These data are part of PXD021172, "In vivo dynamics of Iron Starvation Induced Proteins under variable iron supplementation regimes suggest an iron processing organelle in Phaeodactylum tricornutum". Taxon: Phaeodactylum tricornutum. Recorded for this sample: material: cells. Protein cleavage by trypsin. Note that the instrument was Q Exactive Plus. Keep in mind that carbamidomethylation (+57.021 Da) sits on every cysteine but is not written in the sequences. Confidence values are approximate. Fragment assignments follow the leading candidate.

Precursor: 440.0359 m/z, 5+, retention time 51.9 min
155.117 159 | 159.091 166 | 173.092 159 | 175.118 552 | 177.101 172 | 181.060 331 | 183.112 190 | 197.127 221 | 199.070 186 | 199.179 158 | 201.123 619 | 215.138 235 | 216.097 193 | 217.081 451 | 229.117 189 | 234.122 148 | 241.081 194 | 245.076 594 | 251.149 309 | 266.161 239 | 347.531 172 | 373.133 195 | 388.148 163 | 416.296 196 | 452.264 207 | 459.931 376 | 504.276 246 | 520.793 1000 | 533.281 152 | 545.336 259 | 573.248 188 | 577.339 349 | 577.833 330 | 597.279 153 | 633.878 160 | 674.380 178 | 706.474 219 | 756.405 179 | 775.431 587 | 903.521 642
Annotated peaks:
  175.118 y1+
  416.296 y3+
  545.336 y4+
  674.380 y5+
  775.431 y6+
  903.521 y7+
  452.264 y7++
  520.793 y8++
  347.531 y8+++
  577.339 y9++
  633.878 y10++
  504.276 y12+++
  201.123 b2+
  573.248 b5+
  183.112 b2-H2O+
  216.097 internal SQ
  217.081 internal ED-CO
  229.117 internal DL
  245.076 internal ED
  251.149 internal IH
  266.161 internal HK
  373.133 internal QED
Leading candidate: LSQEDLDEIIHKTEELKR (0.99)
Elemental formula: C94H158N26O34; Share of listed intensity explained: 68%; Backbone bonds with an ion: 12 of 17; Protein: Peptidase M16C associated domain-containing protein (PHATRDRAFT_232, B7FSD7)